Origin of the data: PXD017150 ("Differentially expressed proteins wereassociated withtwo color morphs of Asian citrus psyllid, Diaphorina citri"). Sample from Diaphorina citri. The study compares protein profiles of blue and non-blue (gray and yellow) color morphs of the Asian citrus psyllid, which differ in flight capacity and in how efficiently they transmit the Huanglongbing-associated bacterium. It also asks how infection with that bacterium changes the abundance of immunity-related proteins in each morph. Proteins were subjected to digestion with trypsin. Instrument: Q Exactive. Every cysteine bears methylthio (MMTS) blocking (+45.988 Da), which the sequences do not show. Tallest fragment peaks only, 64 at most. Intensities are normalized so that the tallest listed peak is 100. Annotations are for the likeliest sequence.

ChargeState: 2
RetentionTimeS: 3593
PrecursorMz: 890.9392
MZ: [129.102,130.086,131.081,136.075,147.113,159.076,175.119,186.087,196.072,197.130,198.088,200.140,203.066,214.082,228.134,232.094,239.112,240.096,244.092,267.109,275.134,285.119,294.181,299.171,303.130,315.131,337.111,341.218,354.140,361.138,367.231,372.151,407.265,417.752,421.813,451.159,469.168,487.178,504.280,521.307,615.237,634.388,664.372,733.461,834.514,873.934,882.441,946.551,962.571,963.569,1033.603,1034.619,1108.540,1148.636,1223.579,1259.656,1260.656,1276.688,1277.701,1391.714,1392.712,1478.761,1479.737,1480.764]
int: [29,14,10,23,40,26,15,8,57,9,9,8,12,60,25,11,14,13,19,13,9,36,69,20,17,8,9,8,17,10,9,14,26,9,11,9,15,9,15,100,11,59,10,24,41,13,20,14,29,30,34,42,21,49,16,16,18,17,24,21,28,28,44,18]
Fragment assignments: 147.113: y1 +K | 294.181: y2 +F | 407.265: y3 +L | 521.307: y4 +N | 634.388: y5 +I | 733.461: y6 +V | 834.514: y7 +T | 962.571: y8 +Q | 1033.603: y9 +A | 1148.636: y10 +D | 1276.688: y11 +Q | 1391.714: y12 +D | 1478.761: y13 +S | 232.094: b3 +GSS | 303.130: b4 +A | 129.102: y1-H2O | 130.086: y1-NH3 | 504.280: y4-NH3 | 1259.656: y11-NH3 | 214.082: b3-H2O | 285.119: b4-H2O | 372.151: b5-H2O | 487.178: b6-H2O | 615.237: b7-H2O | 275.134: a4 | 131.081: SA-CO internal | 159.076: SA internal | 200.140: IN-CO internal | 203.066: SD internal | 228.134: IN internal | 244.092: DQ internal | 315.131: QDA internal | 341.218: INL internal | 361.138: SASD internal | 963.569: y8 13C | 1260.656: y11-NH3 13C | 1277.701: y11 13C | 1392.712: y12 13C
Best hit: GSSASDQDAQTVINLFK
Confidence: very strong, 99%
Elemental formula: C75H121N21O29 | Backbone bonds with an ion: 14 of 16 | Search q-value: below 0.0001 | Observed mass: 1779.864 Da | Order not fixed by the main ion series: G1-S3